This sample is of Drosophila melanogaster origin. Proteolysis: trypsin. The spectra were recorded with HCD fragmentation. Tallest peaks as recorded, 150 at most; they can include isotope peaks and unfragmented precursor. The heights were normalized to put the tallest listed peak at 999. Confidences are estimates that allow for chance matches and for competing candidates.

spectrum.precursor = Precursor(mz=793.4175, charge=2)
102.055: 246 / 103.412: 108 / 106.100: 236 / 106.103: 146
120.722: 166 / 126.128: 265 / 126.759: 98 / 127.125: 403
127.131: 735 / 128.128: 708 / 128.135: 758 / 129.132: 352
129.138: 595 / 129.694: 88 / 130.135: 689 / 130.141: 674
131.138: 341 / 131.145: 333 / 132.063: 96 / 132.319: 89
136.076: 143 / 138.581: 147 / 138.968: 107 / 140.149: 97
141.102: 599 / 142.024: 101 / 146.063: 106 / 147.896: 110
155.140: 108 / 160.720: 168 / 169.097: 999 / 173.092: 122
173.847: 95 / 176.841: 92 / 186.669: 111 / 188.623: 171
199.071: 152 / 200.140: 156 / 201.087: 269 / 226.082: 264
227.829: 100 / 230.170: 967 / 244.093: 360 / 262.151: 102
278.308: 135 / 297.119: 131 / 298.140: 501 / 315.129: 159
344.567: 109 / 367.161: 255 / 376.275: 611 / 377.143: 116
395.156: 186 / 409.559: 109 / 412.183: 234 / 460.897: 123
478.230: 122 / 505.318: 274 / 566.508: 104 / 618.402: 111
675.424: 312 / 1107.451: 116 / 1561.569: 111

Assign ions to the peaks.
376.275 -> y(1); 505.318 -> y(2); 618.402 -> y(3); 675.424 -> y(4); 169.097 -> b(2); 298.140 -> b(3); 412.183 -> b(4); 395.156 -> b(4)-NH3; 141.102 -> a(2); 297.119 -> int AEN-H2O; 315.129 -> int AEN; 102.055 -> imm(E); 230.170 -> whole tag; 126.128 -> tag reporter; 127.125 -> tag reporter; 127.131 -> tag reporter; 128.128 -> tag reporter; 128.135 -> tag reporter; 129.132 -> tag reporter; 129.138 -> tag reporter; 130.135 -> tag reporter; 130.141 -> tag reporter; 131.138 -> tag reporter; 131.145 -> tag reporter

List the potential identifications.
PAENLEEQGLEK[TMT6plex]
Confidence: 99%
Competing matches: none close

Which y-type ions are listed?
y1, y2, y3 and y4.

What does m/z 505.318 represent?
m/z 505.318 = y(2); the last 2 residues (EK), charge 1+.

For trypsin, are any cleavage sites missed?
No.